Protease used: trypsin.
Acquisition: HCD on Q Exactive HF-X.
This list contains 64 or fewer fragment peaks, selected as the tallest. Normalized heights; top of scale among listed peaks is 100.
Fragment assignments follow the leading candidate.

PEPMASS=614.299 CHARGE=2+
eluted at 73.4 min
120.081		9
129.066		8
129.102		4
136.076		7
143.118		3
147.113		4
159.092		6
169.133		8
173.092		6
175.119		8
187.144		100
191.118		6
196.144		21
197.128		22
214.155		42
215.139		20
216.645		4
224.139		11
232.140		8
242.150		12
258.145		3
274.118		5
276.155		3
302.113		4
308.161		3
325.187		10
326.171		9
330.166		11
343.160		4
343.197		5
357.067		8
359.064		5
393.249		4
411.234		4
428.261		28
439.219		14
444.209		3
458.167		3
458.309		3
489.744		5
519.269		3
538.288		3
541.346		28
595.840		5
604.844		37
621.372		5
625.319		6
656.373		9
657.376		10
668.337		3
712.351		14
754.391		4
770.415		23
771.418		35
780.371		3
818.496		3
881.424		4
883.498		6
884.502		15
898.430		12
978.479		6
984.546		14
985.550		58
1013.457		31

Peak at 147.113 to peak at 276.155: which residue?
The gap amounts to 129.042; the matching residue is glutamate (E) at residue mass 129.043.

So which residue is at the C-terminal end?
That is lysine (K).

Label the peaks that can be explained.
147.113,y1 +K
276.155,y2 +E
439.219,y3 +Y
538.288,y4 +V
625.319,y5 +S
712.351,y6 +S
898.430,y7 +W
1013.457,y8 +D
215.139,b2 +TL
330.166,b3 +D
129.102,y1-H2O
258.145,y2-H2O
197.128,b2-H2O
187.144,a2
136.076,imm. Y
159.092,imm. W

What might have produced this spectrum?
TLDWSSVYEK
Conf.: very strong, 99%
Other possibilities: none in contention

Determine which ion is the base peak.
Peak at m/z 187.144, assigned a2: the first 2 residues (TL), charge 1+, minus CO.

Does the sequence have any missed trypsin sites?
It has none.

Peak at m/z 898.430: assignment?
Peak m/z 898.430 -> y7: the last 7 residues (WSSVYEK), charge 1+.

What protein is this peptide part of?
UDP-glucose 6-dehydrogenase (A0A0F7SRR8), residues 426 to 435.